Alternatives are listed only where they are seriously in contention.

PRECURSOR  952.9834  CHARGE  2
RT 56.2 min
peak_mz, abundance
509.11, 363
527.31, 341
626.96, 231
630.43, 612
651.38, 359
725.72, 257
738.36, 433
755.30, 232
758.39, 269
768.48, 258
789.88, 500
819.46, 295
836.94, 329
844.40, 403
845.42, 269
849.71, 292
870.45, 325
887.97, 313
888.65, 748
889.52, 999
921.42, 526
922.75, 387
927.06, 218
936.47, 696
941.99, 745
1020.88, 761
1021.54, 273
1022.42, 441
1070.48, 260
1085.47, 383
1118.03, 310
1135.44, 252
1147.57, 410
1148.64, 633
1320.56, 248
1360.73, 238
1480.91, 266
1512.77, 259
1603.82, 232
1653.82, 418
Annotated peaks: 630.43: y6+, 758.39: y7+ +K, 921.42: y8+ +Y, 1020.88: y9+ +V, 1148.64: y10+ +Q, 1360.73: y12+ +IV, 738.36: y13++ +D, 888.65: y16++ +ENG, 1147.57: b10+, 527.31: b5-H2O+, 1653.82: b15-H2O+
Likeliest peptide: EENGDIVQVYKPIGESK
Conf.: 99%
Runners-up: none in contention
Mods: none
Formula: C83H133N21O30
Theoretical neutral mass: 1903.9527 Da
Precursor error: -0.2 ppm
Matched intensity: 34%
Bonds covered: 8 of 16
Species: Bacillus subtilis
Observed mass: 1903.952 Da
Order not fixed by the main ion series: E2-G4, I6-V7, P12-K17

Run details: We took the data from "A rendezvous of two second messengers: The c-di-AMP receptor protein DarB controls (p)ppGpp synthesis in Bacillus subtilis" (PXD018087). The sample was sourced from Bacillus subtilis subsp. subtilis str. 168. Sample details: strain: 168; material: affinity pull-down eluate; extract: SDS-PAGE gel band, in-gel trypsin digest. Digestion: trypsin. Spectra were acquired by CID fragmentation. MS2 resolution: low (0.5 m/z tolerance).